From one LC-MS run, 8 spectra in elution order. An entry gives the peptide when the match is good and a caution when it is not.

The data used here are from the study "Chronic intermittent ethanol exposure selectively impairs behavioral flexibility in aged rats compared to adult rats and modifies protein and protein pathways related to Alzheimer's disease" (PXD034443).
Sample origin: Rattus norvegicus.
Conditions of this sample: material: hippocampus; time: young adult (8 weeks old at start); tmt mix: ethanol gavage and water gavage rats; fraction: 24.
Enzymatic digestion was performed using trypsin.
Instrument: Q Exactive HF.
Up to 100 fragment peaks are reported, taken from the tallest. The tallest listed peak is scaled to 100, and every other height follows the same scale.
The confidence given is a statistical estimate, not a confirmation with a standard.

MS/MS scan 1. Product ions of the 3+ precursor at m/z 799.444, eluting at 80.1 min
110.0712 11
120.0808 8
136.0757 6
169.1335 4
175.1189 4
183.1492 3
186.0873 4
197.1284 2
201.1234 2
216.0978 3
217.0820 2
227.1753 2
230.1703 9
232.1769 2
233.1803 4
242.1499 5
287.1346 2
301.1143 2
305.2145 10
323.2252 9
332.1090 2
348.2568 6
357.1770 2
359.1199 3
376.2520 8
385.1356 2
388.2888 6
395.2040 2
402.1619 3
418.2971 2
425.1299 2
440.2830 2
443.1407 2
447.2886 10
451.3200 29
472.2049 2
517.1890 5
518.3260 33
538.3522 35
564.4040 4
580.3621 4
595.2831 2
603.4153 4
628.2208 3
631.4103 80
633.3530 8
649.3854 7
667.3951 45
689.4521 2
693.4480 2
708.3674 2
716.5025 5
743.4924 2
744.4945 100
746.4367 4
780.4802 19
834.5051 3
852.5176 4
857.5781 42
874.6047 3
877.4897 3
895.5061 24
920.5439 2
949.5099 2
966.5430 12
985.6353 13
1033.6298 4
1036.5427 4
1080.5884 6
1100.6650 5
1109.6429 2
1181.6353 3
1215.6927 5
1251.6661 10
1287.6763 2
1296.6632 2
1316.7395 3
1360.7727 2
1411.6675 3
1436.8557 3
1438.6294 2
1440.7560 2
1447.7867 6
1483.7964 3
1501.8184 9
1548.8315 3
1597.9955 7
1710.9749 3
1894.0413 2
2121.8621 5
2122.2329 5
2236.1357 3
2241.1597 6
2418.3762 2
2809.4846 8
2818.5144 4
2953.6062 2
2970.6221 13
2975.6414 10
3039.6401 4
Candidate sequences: {"[TMTpro]-AAALLLQN[Deamidated]DTNADIESK[TMTpro]": "99%"}
Mods: a TMTpro tag on the N-terminus, deamidation on N8 and a TMTpro tag on K17; Molecular formula: C91[13C]14H176N22[15N]4O36; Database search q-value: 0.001; Observed mass: 2395.310 Da; Residues the ladder does not order: none
Matched peaks: 186.0873 int(NA); 216.0978 int(TN); 217.0820 int(DT); 227.1753 int(LL); 242.1499 int(LQ); 287.1346 int(TNA); 301.1143 int(NAD); 305.2145 intact tag; 332.1090 int(N[Deamidated]DT); 348.2568 a1; 357.1770 int(LQN[Deamidated]); 359.1199 int(QN[Deamidated]D); 376.2520 b1; 402.1619 int(DTNA); 447.2886 b2; 451.3200 y1; 472.2049 int(LQN[Deamidated]D); 518.3260 b3; 538.3522 y2; 603.4153 a4; 631.4103 b4; 649.3854 y3-H2O; 667.3951 y3; 716.5025 a5; 744.4945 b5; 780.4802 y4; 857.5781 b6; 877.4897 y5-H2O; 895.5061 y5; 949.5099 y6-NH3; 966.5430 y6; 985.6353 b7; 1080.5884 y7; 1100.6650 b8; 1181.6353 y8; 1215.6927 b9; 1296.6632 y9; 1316.7395 b10; 1483.7964 b12-H2O; 1501.8184 b12

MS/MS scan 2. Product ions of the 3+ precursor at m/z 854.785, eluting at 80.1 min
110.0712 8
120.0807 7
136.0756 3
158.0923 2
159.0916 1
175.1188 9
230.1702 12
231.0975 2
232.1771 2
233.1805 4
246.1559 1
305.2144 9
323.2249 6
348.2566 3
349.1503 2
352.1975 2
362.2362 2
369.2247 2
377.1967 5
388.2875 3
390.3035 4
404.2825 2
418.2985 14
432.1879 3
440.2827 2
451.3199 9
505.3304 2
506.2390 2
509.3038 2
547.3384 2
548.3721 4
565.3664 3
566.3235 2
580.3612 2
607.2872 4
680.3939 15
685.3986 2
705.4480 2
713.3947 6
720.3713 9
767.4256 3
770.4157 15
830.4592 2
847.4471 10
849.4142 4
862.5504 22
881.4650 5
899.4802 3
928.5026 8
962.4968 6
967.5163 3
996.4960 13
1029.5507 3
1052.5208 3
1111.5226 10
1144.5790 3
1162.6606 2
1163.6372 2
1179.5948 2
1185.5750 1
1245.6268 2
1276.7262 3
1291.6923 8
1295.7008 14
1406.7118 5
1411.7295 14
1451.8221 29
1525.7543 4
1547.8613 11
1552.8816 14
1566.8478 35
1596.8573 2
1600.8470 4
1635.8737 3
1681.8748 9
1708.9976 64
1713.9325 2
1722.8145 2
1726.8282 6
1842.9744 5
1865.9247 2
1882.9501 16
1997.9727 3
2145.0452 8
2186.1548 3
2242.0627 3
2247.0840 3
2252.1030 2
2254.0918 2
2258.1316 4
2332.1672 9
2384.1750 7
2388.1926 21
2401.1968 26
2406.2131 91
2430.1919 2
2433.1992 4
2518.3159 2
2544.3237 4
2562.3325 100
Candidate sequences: {"[TMTpro]-LFDSNN[Deamidated]DGK[TMTpro]LELTEMAR": "99%"}
Mods: a TMTpro tag on the N-terminus, deamidation on N6 and a TMTpro tag on K9; Molecular formula: C98[13C]14H182N24[15N]4O37S; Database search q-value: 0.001; Protein match: Calbindin (Calb1, P07171); Observed mass: 2561.333 Da; Residues the ladder does not order: G8-K9
Matched peaks: 120.0807 F immonium; 158.0923 y1-NH3; 175.1188 y1; 246.1559 y2; 305.2144 intact tag; 377.1967 y3; 390.3035 a1; 418.2985 b1; 506.2390 y4; 565.3664 b2; 607.2872 y5; 680.3939 b3; 720.3713 y6; 767.4256 b4; 849.4142 y7; 881.4650 b5; 962.4968 y8; 996.4960 b6; 1111.5226 b7; 1451.8221 y10; 1566.8478 y11; 1600.8470 b9; 1681.8748 y12; 1713.9325 b10; 1842.9744 b11; 1865.9247 y14-NH3; 1882.9501 y14; 1997.9727 y15; 2145.0452 y16; 2186.1548 b14; 2562.3325 prec

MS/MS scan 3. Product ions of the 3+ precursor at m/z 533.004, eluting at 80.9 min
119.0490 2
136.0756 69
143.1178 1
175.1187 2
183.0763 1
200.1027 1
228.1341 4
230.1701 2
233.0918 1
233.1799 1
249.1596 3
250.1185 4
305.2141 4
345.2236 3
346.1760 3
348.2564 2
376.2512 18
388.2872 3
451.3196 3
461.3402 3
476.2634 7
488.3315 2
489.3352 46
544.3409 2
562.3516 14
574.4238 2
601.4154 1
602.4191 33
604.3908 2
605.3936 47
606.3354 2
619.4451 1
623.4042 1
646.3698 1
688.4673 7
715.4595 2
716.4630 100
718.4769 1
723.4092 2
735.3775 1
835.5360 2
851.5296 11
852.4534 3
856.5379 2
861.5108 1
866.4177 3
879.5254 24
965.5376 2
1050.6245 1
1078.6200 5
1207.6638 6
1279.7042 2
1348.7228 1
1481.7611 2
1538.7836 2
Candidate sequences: {"[TMTpro]-AILNYIAT[Dehydrated]K[TMTpro]": "85%", "anything else": "15%"}
Mods: a TMTpro tag on the N-terminus, dehydration on T8 and a TMTpro tag on K9; Molecular formula: C63[13C]14H127N13[15N]4O18; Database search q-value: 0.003; Observed mass: 1595.990 Da; Residues the ladder does not order: A7-T8
Matched peaks: 136.0756 Y immonium; 228.1341 int(LN); 305.2141 intact tag; 348.2564 a1; 376.2512 b1; 451.3196 y1; 461.3402 a2; 489.3352 b2; 574.4238 a3; 602.4191 b3; 605.3936 y3; 688.4673 a4; 716.4630 b4; 718.4769 y4; 851.5296 a5; 861.5108 b5-H2O; 879.5254 b5

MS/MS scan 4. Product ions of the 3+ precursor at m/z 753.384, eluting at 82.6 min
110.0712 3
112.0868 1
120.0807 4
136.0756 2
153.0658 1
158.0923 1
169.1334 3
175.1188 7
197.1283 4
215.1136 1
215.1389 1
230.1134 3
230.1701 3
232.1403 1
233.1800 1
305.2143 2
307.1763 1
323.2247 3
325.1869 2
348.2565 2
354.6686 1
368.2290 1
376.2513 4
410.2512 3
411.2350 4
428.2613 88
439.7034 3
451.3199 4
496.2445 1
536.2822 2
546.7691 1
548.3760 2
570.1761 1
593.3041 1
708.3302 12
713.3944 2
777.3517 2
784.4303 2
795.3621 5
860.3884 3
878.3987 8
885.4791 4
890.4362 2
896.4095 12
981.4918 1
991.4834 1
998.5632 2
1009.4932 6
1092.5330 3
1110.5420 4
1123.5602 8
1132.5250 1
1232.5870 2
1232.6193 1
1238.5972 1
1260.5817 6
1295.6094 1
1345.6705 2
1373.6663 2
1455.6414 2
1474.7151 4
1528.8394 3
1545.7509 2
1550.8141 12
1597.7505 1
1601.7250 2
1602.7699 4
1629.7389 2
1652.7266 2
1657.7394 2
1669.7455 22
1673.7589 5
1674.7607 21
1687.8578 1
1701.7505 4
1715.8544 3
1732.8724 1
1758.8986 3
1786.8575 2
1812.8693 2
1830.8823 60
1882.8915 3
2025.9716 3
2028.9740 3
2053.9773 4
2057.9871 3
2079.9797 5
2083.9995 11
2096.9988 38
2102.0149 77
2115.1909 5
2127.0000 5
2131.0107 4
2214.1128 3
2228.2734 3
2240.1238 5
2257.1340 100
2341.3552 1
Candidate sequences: not identified
Observed mass: 2257.130 Da

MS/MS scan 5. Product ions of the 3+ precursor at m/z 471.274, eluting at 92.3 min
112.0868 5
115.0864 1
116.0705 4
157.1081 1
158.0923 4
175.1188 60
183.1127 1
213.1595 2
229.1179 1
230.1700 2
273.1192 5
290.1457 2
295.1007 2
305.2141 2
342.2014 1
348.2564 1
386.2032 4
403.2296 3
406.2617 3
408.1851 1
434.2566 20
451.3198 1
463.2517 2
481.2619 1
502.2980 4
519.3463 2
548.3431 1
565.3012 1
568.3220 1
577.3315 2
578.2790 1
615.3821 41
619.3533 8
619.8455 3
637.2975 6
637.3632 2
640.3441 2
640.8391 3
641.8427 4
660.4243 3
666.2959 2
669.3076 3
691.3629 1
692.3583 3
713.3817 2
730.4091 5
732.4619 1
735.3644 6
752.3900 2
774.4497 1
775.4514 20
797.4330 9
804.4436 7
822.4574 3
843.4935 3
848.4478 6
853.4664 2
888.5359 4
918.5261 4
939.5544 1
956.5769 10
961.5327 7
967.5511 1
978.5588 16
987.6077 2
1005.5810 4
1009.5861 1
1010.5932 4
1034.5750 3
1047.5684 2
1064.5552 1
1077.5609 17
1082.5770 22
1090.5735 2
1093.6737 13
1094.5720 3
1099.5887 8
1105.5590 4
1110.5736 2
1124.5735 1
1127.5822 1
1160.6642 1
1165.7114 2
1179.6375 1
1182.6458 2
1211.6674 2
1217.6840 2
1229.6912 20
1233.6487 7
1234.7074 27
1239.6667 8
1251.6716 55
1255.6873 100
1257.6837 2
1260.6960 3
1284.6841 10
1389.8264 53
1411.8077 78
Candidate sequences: {"[TMTpro]-EIIDLVLDR, carrying a sodium ion in place of a proton (+21.982 Da) at an undetermined site": "90%"}
Observed mass: 1410.800 Da
Matched peaks: 112.0868 R-NH3 immonium; 157.1081 y1-H2O; 158.0923 y1-NH3; 175.1188 y1; 273.1192 y2-NH3; 290.1457 y2; 305.2141 intact tag; 386.2032 y3-NH3; 403.2296 y3; 406.2617 a1; 434.2566 b1; 463.2517 int(ID[Cation:Na]LV); 502.2980 y4; 519.3463 a2; 615.3821 y5; 660.4243 b3; 735.3644 y6-NH3; 752.3900 y6; 797.4330 b4; 848.4478 y7-NH3; 961.5327 y8-NH3; 978.5588 y8; 1009.5861 b6; 1411.8077 prec

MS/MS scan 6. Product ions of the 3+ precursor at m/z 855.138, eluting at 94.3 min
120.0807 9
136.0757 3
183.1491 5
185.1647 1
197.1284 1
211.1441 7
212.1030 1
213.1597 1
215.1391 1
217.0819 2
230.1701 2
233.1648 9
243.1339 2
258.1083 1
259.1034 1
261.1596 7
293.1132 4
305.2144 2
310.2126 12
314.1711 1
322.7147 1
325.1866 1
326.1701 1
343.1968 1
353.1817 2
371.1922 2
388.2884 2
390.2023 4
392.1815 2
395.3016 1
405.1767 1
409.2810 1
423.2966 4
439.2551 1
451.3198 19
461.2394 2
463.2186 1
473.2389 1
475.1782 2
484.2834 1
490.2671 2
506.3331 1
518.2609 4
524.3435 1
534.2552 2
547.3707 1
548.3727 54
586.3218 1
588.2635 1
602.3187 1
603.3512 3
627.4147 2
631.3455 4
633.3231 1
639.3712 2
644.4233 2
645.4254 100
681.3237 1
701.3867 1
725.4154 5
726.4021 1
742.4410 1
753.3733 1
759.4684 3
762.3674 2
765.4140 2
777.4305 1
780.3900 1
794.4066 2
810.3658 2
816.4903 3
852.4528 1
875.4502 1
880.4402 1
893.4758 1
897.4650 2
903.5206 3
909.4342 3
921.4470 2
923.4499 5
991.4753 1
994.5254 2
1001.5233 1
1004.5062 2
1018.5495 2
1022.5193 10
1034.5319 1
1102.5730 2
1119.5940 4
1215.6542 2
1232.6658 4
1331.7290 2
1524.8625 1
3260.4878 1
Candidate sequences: {"FLEAGIYEVPIVITDSGNPPK[TMTpro]": "99%"}
Mods: a TMTpro tag on K21; Molecular formula: C113[13C]7H188N24[15N]2O35; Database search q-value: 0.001; Protein match: Cadherin-2 (Cdh2, Q9Z1Y3); Observed mass: 2562.392 Da; Residues the ladder does not order: F1-L2, P10-I11, I13-T14
Matched peaks: 120.0807 F immonium; 136.0757 Y immonium; 183.1491 int(PI-CO); 185.1647 int(IV-CO); 197.1284 int(VP); 211.1441 int(PI); 212.1030 int(NP); 213.1597 int(IV); 215.1391 int(IT); 217.0819 int(TD); 233.1648 a2; 243.1339 int(LE); 258.1083 int(EAG); 259.1034 int(SGN); 261.1596 b2; 293.1132 int(YE); 305.2144 intact tag; 310.2126 int(VPI); 314.1711 int(LEA); 326.1701 int(EVP); 371.1922 int(LEAG); 390.2023 b3; 392.1815 int(YEV); 409.2810 int(VPIV); 423.2966 int(PIVI); 439.2551 int(EVPI); 451.3198 y1; 461.2394 b4; 463.2186 int(GIYE); 490.2671 a5; 518.2609 b5; 524.3435 int(PIVIT); 548.3727 y2; 603.3512 a6; 627.4147 y3-H2O; 631.3455 b6; 639.3712 int(PIVITD); 645.4254 y3; 742.4410 y4-NH3; 759.4684 y4; 794.4066 b7; 816.4903 y5; 903.5206 y6; 923.4499 b8; 994.5254 a9; 1001.5233 y7-NH3; 1004.5062 b9-H2O; 1018.5495 y7; 1022.5193 b9; 1102.5730 y8-NH3; 1215.6542 y9-NH3; 1232.6658 b11; 1331.7290 b12; 1524.8625 y12-NH3

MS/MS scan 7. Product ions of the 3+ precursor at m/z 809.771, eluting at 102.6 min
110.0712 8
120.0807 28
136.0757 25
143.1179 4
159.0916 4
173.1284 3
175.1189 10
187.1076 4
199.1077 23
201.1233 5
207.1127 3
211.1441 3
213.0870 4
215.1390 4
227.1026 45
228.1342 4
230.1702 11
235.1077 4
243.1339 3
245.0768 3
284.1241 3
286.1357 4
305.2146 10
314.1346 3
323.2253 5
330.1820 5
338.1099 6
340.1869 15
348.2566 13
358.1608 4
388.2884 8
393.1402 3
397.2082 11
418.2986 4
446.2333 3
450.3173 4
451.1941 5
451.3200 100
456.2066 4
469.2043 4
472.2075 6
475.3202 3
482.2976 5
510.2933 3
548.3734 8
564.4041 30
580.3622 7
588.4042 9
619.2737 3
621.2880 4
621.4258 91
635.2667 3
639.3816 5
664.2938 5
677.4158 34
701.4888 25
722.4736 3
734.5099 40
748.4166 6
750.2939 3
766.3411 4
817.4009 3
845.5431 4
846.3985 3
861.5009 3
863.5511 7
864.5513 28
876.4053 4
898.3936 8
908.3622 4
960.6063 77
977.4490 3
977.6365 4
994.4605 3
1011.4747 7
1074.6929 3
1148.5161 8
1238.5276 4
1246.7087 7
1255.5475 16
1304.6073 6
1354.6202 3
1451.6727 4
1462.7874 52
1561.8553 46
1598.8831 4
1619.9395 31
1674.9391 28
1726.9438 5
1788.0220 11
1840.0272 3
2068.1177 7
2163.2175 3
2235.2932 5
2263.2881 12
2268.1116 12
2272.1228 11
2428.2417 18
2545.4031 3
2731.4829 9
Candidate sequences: {"FSISADYNLEDVLPELGIK[TMTpro]": "99%"}
Mods: a TMTpro tag on K19; Molecular formula: C105[13C]7H176N22[15N]2O35; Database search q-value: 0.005; Observed mass: 2426.291 Da; Residues the ladder does not order: F1-S2, I3-D6, Y7-N8, E10-D11
Matched peaks: 120.0807 F immonium; 136.0757 Y immonium; 207.1127 a2; 235.1077 b2; 305.2146 intact tag; 330.1820 b3-H2O; 340.1869 int(LPE); 358.1608 int(LED); 393.1402 int(DYN); 397.2082 int(PELG); 451.3200 y1; 472.2075 int(NLED); 510.2933 int(PELGI); 564.4041 y2; 621.2880 b6; 621.4258 y3; 734.5099 y4; 766.3411 b7-H2O; 845.5431 y5-H2O; 863.5511 y5; 898.3936 b8; 960.6063 y6; 994.4605 b9-NH3; 1011.4747 b9; 1238.5276 b11-NH3; 1255.5475 b11; 1354.6202 b12

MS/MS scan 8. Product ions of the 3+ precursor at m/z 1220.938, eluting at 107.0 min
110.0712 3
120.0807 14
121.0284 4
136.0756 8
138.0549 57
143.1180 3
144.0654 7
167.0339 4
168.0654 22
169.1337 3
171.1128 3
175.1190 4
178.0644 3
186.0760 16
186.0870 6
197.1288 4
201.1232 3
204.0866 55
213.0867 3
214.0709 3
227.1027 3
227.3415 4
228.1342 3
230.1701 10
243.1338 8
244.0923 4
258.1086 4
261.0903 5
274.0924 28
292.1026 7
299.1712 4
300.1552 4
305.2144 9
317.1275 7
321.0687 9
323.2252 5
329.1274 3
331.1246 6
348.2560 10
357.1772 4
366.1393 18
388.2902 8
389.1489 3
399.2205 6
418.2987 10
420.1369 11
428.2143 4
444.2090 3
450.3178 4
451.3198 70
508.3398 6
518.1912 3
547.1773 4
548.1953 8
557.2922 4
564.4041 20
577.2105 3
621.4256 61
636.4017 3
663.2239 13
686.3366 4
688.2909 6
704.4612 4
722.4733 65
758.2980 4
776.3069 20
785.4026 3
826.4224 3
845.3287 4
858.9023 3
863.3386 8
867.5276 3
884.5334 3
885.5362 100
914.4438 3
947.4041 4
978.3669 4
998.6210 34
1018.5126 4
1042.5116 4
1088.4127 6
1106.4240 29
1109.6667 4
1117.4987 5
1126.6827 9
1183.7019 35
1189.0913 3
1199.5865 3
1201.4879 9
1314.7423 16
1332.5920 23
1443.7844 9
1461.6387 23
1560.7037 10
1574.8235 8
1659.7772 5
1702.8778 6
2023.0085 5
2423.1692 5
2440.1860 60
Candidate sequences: {"C[Carbamidomethyl]C[Carbamidomethyl]VQDLSDQLLEVVGLEGAMEMGQIYTGLK[TMTpro]": "99%"}
Mods: carbamidomethylation on C1, carbamidomethylation on C2 and a TMTpro tag on K30; Molecular formula: C150[13C]7H259N37[15N]2O52S4; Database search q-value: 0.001; Protein match: Diacylglycerol kinase gamma (Dgkg, P49620); Observed mass: 3659.792 Da; Residues the ladder does not order: G15-E17, G18-A19
Matched peaks: 136.0756 Y immonium; 143.1180 int(GL-CO); 171.1128 int(GL); 186.0870 int(GQ); 201.1232 int(LS); 228.1342 int(VQ); 243.1338 int(LE); 244.0923 int(QD); 258.1086 int(EGA); 261.0903 int(ME); 299.1712 int(GQI); 300.1552 int(GLE); 305.2144 intact tag; 317.1275 int(MGQ); 321.0687 b2; 331.1246 int(SDQ); 357.1772 int(QDL); 389.1489 int(EGAM); 420.1369 b3; 444.2090 int(QDLS); 451.3198 y1; 548.1953 b4; 564.4041 y2; 621.4256 y3; 663.2239 b5; 704.4612 y4-H2O; 722.4733 y4; 758.2980 b6-H2O; 776.3069 b6; 845.3287 b7-H2O; 863.3386 b7; 867.5276 y5-H2O; 885.5362 y5; 978.3669 b8; 998.6210 y6; 1088.4127 b9-H2O; 1106.4240 b9; 1126.6827 y7; 1183.7019 y8; 1201.4879 b10-H2O; 1314.7423 y9; 1332.5920 b11; 1443.7844 y10; 1461.6387 b12; 1560.7037 b13; 1574.8235 y11; 1659.7772 b14; 1702.8778 y13